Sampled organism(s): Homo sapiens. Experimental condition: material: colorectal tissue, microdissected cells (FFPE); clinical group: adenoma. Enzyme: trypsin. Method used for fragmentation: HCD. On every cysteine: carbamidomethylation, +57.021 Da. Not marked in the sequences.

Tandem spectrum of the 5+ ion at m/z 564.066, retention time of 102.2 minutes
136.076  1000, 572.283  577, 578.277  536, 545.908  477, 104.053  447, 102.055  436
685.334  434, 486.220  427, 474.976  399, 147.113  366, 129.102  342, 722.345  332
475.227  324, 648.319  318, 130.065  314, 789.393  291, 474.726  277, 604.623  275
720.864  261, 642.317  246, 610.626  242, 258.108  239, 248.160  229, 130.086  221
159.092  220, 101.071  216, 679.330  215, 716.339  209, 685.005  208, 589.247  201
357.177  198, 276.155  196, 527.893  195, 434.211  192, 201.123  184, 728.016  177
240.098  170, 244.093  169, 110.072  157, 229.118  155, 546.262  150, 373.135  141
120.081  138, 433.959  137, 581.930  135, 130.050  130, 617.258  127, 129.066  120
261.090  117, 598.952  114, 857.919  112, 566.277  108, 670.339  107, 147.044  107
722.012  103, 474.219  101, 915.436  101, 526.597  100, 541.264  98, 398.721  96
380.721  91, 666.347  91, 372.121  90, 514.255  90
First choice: LDQEMEQLN(deam)HHTTTRTQMEMLTK, 90%; LDQEMEQ(deam)LNHHTTTRTQMEMLTK, 5%
Monoisotopic mass: 2815.2939 Da
Explained intensity: 39%
Cleavages seen: 12 of 22
Taxon: Homo sapiens
Observed mass: 2815.294 Da
Order taken from the database: L1-D2, E6-Q7, T13-L21
Ion assignments (first sequence): imm Q at 101.071; imm E at 102.055; imm M at 104.053; imm H at 110.072; y1-H2O at 129.102; y1-NH3 at 130.086; y1 at 147.113; a2 at 201.123; b2 at 229.118; y2 at 248.160; b3 at 357.177; int DQE at 373.135; b4 at 486.220; y13+++ at 526.597; y14+++ at 572.283; y15+++ at 610.626; b5 at 617.258; y16+++ at 648.319; y11++ at 670.339; y12++ at 720.864; y13++ at 789.393; y14++ at 857.919; y15++ at 915.436